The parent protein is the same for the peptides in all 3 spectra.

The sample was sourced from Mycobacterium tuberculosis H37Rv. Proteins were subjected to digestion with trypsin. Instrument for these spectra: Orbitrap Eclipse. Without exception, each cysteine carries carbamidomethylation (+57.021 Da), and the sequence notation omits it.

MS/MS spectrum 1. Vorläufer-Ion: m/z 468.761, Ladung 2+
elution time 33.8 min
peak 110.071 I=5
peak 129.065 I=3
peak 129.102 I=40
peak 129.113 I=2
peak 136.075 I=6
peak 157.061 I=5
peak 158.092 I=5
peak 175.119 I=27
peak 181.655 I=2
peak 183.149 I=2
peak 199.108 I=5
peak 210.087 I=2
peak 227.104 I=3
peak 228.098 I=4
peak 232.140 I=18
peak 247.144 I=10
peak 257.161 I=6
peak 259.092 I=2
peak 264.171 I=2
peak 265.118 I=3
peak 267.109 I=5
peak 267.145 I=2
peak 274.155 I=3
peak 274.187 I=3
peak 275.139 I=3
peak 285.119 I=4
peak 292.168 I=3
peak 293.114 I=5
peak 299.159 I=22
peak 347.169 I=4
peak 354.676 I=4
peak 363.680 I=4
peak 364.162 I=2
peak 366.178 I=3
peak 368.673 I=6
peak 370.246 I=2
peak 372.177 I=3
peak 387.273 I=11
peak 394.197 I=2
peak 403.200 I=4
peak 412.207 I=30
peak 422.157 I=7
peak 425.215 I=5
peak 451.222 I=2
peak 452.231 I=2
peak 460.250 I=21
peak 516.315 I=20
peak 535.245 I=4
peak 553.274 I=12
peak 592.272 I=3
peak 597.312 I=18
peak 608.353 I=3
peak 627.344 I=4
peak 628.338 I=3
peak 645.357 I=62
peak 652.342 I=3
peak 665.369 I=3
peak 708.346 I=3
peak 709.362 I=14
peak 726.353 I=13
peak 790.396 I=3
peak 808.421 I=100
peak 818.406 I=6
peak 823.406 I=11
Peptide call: KYEEIVR
ID confidence: high
Not ruled out: none in contention
Labelled peaks: [(175.119, "y1+"), (274.187, "y2+"), (387.273, "y3+"), (516.315, "y4+"), (645.357, "y5+"), (808.421, "y6+"), (292.168, "b2+"), (158.092, "y1-NH3+"), (257.161, "y2-NH3+"), (370.246, "y3-NH3+"), (627.344, "y5-H2O+"), (274.155, "b2-H2O+"), (275.139, "b2-NH3+"), (403.200, "b3-H2O+"), (264.171, "a2+"), (460.250, "parent-NH3++"), (259.092, "internal EE"), (265.118, "internal YE-CO"), (293.114, "internal YE"), (372.177, "internal EEI"), (422.157, "internal YEE"), (129.113, "imm. R"), (136.075, "imm. Y")]
Apparently also in the isolation window: IPEHLDGR/2 at m/z 468.75, with y2+ 232.140, y3+ 347.169, y5+ 597.312, y6+ 726.353, y7+ 823.406

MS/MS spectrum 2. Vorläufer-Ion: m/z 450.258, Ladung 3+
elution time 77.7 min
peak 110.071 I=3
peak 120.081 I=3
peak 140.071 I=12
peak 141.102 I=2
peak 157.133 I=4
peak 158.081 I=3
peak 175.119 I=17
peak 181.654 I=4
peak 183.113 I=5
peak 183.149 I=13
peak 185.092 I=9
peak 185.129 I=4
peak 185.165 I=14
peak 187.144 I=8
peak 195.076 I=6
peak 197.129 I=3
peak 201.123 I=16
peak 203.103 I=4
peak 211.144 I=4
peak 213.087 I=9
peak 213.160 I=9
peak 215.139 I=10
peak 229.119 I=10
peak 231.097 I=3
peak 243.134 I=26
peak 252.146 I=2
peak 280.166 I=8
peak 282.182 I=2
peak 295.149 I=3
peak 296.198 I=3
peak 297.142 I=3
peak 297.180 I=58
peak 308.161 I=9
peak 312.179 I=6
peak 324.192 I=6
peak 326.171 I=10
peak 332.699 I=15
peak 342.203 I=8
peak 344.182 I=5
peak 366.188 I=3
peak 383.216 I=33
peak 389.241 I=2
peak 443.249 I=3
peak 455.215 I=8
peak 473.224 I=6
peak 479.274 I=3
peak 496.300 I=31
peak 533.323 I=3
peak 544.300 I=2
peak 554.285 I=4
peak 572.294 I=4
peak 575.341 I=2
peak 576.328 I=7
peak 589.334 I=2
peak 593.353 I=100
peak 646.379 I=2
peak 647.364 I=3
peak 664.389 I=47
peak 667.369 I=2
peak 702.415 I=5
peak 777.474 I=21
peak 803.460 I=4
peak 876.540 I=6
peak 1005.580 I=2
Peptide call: ETLEVIAPLAHR
ID confidence: high
Not ruled out: none in contention
Labelled peaks: [(175.119, "y1+"), (312.179, "y2+"), (383.216, "y3+"), (496.300, "y4+"), (593.353, "y5+"), (297.180, "y5++"), (664.389, "y6+"), (332.699, "y6++"), (777.474, "y7+"), (389.241, "y7++"), (876.540, "y8+"), (1005.580, "y9+"), (231.097, "b2+"), (344.182, "b3+"), (473.224, "b4+"), (572.294, "b5+"), (295.149, "y2-NH3+"), (366.188, "y3-NH3+"), (479.274, "y4-NH3+"), (576.328, "y5-NH3+"), (647.364, "y6-NH3+"), (213.087, "b2-H2O+"), (326.171, "b3-H2O+"), (455.215, "b4-H2O+"), (554.285, "b5-H2O+"), (667.369, "b6-H2O+"), (203.103, "a2+"), (544.300, "a5+"), (157.133, "internal IA-CO"), (183.149, "internal PL-CO"), (185.129, "internal IA"), (185.165, "internal VI-CO"), (187.144, "internal TL-CO"), (197.129, "internal TL-H2O"), (201.123, "internal EV-CO"), (211.144, "internal PL"), (213.160, "internal VI"), (215.139, "internal TL"), (229.119, "internal EV"), (243.134, "internal LE"), (282.182, "internal IAP"), (324.192, "internal LEV-H2O"), (342.203, "internal LEV"), (443.249, "internal TLEV"), (110.071, "imm. H")]

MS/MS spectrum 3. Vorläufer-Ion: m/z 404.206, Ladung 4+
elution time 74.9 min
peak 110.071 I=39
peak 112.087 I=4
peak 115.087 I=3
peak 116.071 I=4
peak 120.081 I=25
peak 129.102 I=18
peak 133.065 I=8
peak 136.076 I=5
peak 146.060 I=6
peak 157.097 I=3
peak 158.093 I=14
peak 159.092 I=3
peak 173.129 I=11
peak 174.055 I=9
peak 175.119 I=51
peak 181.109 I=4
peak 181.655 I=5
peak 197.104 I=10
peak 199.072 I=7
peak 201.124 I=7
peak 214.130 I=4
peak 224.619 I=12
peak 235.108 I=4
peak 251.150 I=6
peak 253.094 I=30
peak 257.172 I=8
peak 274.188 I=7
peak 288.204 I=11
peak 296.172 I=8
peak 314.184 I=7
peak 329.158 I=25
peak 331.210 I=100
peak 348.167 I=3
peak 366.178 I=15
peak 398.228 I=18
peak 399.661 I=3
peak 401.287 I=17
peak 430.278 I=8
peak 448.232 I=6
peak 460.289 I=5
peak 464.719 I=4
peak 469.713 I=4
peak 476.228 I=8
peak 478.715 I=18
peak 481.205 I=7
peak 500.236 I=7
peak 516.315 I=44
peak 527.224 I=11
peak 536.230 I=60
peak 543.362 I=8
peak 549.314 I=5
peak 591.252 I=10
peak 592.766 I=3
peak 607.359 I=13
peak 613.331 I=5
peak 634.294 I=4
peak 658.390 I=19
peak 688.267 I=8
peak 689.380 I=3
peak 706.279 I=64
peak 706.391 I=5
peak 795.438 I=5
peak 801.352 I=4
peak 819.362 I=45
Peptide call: GRDFDDIHDLVGVR
ID confidence: high
Not ruled out: none in contention
Labelled peaks: [(175.119, "y1+"), (274.188, "y2+"), (331.210, "y3+"), (430.278, "y4+"), (543.362, "y5+"), (658.390, "y6+"), (398.228, "y7++"), (214.130, "b2+"), (329.158, "b3+"), (476.228, "b4+"), (591.252, "b5+"), (706.279, "b6+"), (819.362, "b7+"), (478.715, "b8++"), (536.230, "b9++"), (592.766, "b10++"), (158.093, "y1-NH3+"), (314.184, "y3-NH3+"), (197.104, "b2-NH3+"), (688.267, "b6-H2O+"), (801.352, "b7-H2O+"), (469.713, "b8-H2O++"), (527.224, "b9-H2O++"), (448.232, "a4+"), (129.102, "internal VG-CO"), (157.097, "internal VG"), (251.150, "internal IH"), (253.094, "internal HD"), (366.178, "internal DIH"), (481.205, "internal DDIH"), (110.071, "imm. H"), (112.087, "imm. R-NH3"), (120.081, "imm. F")]

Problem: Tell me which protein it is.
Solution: Bifunctional (p)ppGpp synthase/hydrolase RelA (relA, P9WHG9).

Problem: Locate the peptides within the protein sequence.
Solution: ETLEVIAPLAHR (167-178), KYEEIVR (200-206), GRDFDDIHDLVGVR (257-270).

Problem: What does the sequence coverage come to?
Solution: Residues covered: 33; residues in the protein: 738; coverage: 4%.